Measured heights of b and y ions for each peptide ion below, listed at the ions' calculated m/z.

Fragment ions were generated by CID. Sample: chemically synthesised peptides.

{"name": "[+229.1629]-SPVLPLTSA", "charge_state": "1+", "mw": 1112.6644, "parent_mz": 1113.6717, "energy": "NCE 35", "peak_list": [[317.202, 30, "b1"], [414.255, 10, "b2"], [488.271, 130, "y5"], [513.323, 330, "b3"], [601.356, 40, "y6"], [626.407, 999, "b4"], [723.460, 50, "b5"], [797.477, 160, "y8"], [836.544, 250, "b6"], [937.592, 280, "b7"], [1024.624, 410, "b8"]]}

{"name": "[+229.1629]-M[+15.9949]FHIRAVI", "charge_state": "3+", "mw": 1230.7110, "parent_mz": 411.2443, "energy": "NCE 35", "peak_list": [[132.102, 70, "y1"], [229.658, 30, "y4++"], [231.170, 20, "y2"], [286.200, 30, "y5++"], [331.170, 190, "b3++"], [354.729, 150, "y6++"], [377.206, 40, "b1"], [387.712, 40, "b4++"], [428.264, 10, "y7++"], [458.309, 210, "y4"], [465.763, 50, "b5++"], [501.281, 180, "b6++"], [524.274, 80, "b2"], [550.815, 999, "b7++"], [571.393, 480, "y5"], [661.333, 30, "b3"], [708.452, 20, "y6"]]}

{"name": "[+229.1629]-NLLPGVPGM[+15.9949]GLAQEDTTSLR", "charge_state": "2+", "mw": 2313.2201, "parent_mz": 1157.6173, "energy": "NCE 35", "peak_list": [[344.213, 154, "b1"], [457.297, 384, "b2"], [570.381, 999, "b3"], [577.330, 230, "y5"], [692.357, 77, "y6"], [724.456, 154, "b5"], [746.359, 77, "y14++"], [795.893, 230, "y15++"], [823.524, 692, "b6"], [824.404, 154, "y16++"], [872.930, 77, "y17++"], [1020.496, 77, "y9"], [1190.601, 77, "y11"], [1491.711, 768, "y14"], [1493.835, 38, "b13"], [1737.904, 115, "b15"], [1744.853, 845, "y17"], [1857.938, 77, "y18"]]}

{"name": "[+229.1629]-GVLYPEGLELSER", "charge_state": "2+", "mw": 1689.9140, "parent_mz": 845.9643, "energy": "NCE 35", "peak_list": [[287.192, 160, "b1"], [386.260, 380, "b2"], [391.194, 20, "y3"], [499.344, 589, "b3"], [504.278, 200, "y4"], [633.320, 30, "y5"], [662.407, 679, "b4"], [746.404, 20, "y6"], [759.460, 20, "b5"], [803.426, 390, "y7"], [888.503, 200, "b6"], [932.468, 40, "y8"], [945.524, 100, "b7"], [1029.521, 999, "y9"], [1058.608, 80, "b8"], [1187.651, 190, "b9"], [1192.584, 330, "y10"], [1300.735, 60, "b10"], [1305.668, 270, "y11"], [1387.767, 20, "b11"], [1404.737, 40, "y12"], [1516.810, 80, "b12"]]}

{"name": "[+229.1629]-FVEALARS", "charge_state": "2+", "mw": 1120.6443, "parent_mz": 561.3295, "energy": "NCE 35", "peak_list": [[262.151, 10, "y2"], [333.188, 10, "y3"], [377.239, 100, "b1"], [446.272, 20, "y4"], [476.307, 80, "b2"], [508.808, 280, "b7++"], [517.309, 999, "y5"], [605.350, 260, "b3"], [646.352, 80, "y6"], [676.387, 210, "b4"], [745.420, 150, "y7"], [789.471, 200, "b5"], [860.508, 120, "b6"]]}

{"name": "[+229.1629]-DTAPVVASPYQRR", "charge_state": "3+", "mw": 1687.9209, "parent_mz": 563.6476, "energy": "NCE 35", "peak_list": [[175.119, 70, "y1"], [230.143, 40, "y3++"], [311.675, 10, "y4++"], [331.220, 10, "y2"], [345.197, 110, "b1"], [360.201, 190, "y5++"], [403.717, 120, "y6++"], [439.236, 80, "y7++"], [446.245, 70, "b2"], [459.279, 20, "y3"], [488.770, 120, "y8++"], [517.282, 609, "b3"], [538.304, 10, "y9++"], [586.830, 60, "y10++"], [614.335, 50, "b4"], [622.342, 120, "y4"], [672.873, 679, "y12++"], [713.403, 999, "b5"], [719.395, 170, "y5"], [757.912, 330, "b12++"], [806.427, 90, "y6"], [812.472, 230, "b6"], [877.464, 70, "y7"], [883.509, 120, "b7"], [970.541, 100, "b8"], [976.532, 20, "y8"], [1358.715, 10, "b11"]]}

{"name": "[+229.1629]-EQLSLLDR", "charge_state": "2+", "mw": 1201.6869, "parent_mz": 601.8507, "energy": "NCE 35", "peak_list": [[175.119, 160, "y1"], [290.146, 30, "y2"], [359.213, 170, "b1"], [403.230, 30, "y3"], [487.271, 200, "b2"], [516.314, 30, "y4"], [687.387, 170, "b4"], [716.430, 80, "y6"], [800.472, 290, "b5"], [844.489, 170, "y7"], [913.556, 200, "b6"], [1028.583, 999, "b7"]]}

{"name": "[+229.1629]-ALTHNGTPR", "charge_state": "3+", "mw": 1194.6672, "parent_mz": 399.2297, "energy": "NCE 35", "peak_list": [[175.119, 30, "y1"], [272.172, 80, "y2"], [301.207, 30, "b1"], [326.703, 809, "b4++"], [341.175, 310, "y6++"], [373.219, 100, "y3"], [383.724, 699, "b5++"], [391.699, 30, "y7++"], [412.235, 190, "b6++"], [414.291, 110, "b2"], [430.241, 519, "y4"], [448.241, 30, "y8++"], [462.759, 40, "b7++"], [511.285, 40, "b8++"], [515.339, 599, "b3"], [544.284, 999, "y5"], [652.398, 60, "b4"], [681.343, 20, "y6"]]}

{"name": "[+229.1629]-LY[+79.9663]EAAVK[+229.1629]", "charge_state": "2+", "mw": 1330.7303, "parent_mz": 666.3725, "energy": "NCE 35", "peak_list": [[343.254, 40, "b1"], [376.276, 270, "y1"], [475.344, 110, "y2"], [546.381, 80, "y3"], [586.284, 40, "b2"], [617.418, 999, "y4"], [715.327, 80, "b3"], [746.461, 50, "y5"], [786.364, 60, "b4"], [857.401, 140, "b5"], [956.469, 200, "b6"], [989.491, 50, "y6"]]}

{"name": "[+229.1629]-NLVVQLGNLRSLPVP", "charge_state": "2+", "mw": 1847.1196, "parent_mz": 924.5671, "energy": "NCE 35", "peak_list": [[344.213, 90, "b1"], [457.297, 160, "b2"], [556.366, 240, "b3"], [655.434, 150, "b4"], [668.409, 80, "y6"], [696.422, 20, "y13++"], [712.433, 80, "b11++"], [752.964, 20, "y14++"], [768.975, 350, "b12++"], [781.493, 40, "y7"], [783.493, 160, "b5"], [817.501, 140, "b13++"], [867.035, 999, "b14++"], [895.536, 50, "y8"], [896.577, 180, "b6"], [952.557, 170, "y9"], [953.598, 90, "b7"], [1065.641, 120, "y10"], [1067.641, 40, "b8"], [1180.725, 30, "b9"], [1193.700, 130, "y11"], [1292.769, 270, "y12"], [1391.837, 110, "y13"], [1504.921, 50, "y14"], [1536.942, 70, "b12"]]}

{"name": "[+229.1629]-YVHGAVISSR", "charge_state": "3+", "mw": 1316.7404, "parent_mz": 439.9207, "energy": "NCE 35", "peak_list": [[175.119, 30, "y1"], [262.151, 20, "y2"], [315.184, 579, "b3++"], [343.695, 759, "b4++"], [349.183, 170, "y3"], [379.213, 999, "b5++"], [393.234, 30, "b1"], [413.730, 80, "y8++"], [428.748, 230, "b6++"], [462.267, 480, "y4"], [463.264, 130, "y9++"], [485.290, 40, "b7++"], [492.302, 460, "b2"], [528.806, 20, "b8++"], [561.336, 400, "y5"], [572.322, 20, "b9++"], [629.361, 80, "b3"], [632.373, 150, "y6"], [689.394, 460, "y7"], [757.419, 20, "b5"]]}